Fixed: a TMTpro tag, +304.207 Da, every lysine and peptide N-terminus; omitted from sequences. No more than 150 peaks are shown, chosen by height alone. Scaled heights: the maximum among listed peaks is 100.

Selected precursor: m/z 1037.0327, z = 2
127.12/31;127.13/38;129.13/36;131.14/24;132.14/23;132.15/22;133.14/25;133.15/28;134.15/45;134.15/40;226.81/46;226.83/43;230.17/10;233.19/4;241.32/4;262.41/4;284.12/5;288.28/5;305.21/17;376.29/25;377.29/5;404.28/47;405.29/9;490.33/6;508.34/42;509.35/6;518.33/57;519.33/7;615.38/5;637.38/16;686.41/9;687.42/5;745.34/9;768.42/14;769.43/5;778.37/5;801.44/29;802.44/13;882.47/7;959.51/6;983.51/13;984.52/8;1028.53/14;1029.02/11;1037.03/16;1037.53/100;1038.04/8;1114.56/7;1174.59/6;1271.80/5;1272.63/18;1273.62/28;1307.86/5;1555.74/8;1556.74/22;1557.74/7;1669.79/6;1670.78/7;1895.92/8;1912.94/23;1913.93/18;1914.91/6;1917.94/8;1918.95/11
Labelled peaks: {"508.34": "y2", "637.38": "y3", "768.42": "y4", "882.47": "y5", "983.51": "y6", "1114.56": "y7", "1272.63": "y9", "1555.74": "y12", "778.37": "y12++", "1669.79": "y13", "404.28": "b1", "518.33": "b2", "615.38": "b3", "686.41": "b4", "801.44": "b5", "959.51": "b7", "376.29": "a1", "490.33": "a2", "1028.53": "precursor-NH3++", "1037.03": "precursor++", "284.12": "internal PAD", "305.21": "tag ion", "127.12": "reporter", "127.13": "reporter", "129.13": "reporter", "131.14": "reporter", "132.14": "reporter", "132.15": "reporter", "133.14": "reporter", "133.15": "reporter", "134.15": "reporter", "134.15": "reporter", "377.29": "a1 isotope", "405.29": "b1 isotope", "509.35": "y2 isotope", "519.33": "b2 isotope", "687.42": "b4 isotope", "802.44": "b5 isotope", "984.52": "y6 isotope", "1029.02": "precursor-NH3++ isotope", "1670.78": "y13 isotope"}
First choice: VNPADGTMTNMEGK (99%)
Calculated mass: 2072.0528 Da; Matched intensity: 66%; Bonds covered: 11 of 13; Protein: 5'-nucleotidase (Bd3551, Q6MHJ1); Protein's organism: Bdellovibrio bacteriovorus; Measured neutral mass: 2072.051 Da

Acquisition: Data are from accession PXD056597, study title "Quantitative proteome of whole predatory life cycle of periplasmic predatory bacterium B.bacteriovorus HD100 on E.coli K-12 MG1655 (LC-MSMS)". The material is from Bdellovibrio bacteriovorus HD100. Sample conditions: strain: HD100 and K-12 MG1655; material: cell pellet; genotype: wild type; medium: Ca/HEPES buffer. Proteins were digested with trypsin. The peptides were measured on Orbitrap Fusion Lumos.